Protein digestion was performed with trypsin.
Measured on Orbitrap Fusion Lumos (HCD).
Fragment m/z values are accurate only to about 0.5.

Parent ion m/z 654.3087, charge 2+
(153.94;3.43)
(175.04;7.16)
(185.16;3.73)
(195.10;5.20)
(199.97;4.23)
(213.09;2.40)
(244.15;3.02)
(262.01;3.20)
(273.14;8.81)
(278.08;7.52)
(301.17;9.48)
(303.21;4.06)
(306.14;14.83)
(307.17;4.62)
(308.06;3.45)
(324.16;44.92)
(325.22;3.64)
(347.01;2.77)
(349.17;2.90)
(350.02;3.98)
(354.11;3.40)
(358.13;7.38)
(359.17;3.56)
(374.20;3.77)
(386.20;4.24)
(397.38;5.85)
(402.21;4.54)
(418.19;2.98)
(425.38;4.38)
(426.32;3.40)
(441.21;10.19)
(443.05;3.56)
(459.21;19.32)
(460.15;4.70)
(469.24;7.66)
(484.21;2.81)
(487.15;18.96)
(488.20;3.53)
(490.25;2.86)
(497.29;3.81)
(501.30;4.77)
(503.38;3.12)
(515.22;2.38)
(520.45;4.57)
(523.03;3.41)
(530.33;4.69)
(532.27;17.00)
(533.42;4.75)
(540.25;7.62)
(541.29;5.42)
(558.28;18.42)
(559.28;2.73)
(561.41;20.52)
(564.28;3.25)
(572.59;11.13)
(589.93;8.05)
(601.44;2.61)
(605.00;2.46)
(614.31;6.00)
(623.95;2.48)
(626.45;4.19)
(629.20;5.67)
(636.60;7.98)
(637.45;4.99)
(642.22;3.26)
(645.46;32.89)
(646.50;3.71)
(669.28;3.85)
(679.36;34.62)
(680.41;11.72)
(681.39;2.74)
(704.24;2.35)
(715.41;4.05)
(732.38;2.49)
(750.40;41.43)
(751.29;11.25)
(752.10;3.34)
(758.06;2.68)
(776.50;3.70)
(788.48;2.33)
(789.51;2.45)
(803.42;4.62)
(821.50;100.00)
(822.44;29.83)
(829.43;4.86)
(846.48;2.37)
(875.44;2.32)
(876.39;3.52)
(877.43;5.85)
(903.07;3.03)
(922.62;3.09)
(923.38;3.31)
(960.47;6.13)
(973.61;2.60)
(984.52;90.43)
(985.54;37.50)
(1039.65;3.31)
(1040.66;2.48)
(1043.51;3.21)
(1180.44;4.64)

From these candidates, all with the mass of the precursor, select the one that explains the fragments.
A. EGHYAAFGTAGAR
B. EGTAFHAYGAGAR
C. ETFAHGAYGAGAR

A, sequence EGHYAAFGTAGAR.

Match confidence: 0.99
Peaks accounted for: 175.04: y1 | 303.21: y3 | 374.20: y4 | 532.27: y6 | 679.36: y7 | 750.40: y8 | 821.50: y9 | 984.52: y10 | 561.41: y11++ | 589.93: y12++ | 324.16: b3 | 487.15: b4 | 558.28: b5 | 629.20: b6 | 776.50: b7 | 732.38: y8-H2O | 803.42: y9-H2O | 306.14: b3-H2O | 469.24: b4-H2O | 540.25: b5-H2O | 459.21: a4 | 530.33: a5 | 645.46: precursor-H2O++ | 488.20: b4 isotope | 533.42: y6 isotope | 559.28: b5 isotope | 680.41: y7 isotope | 751.29: y8 isotope | 822.44: y9 isotope | 985.54: y10 isotope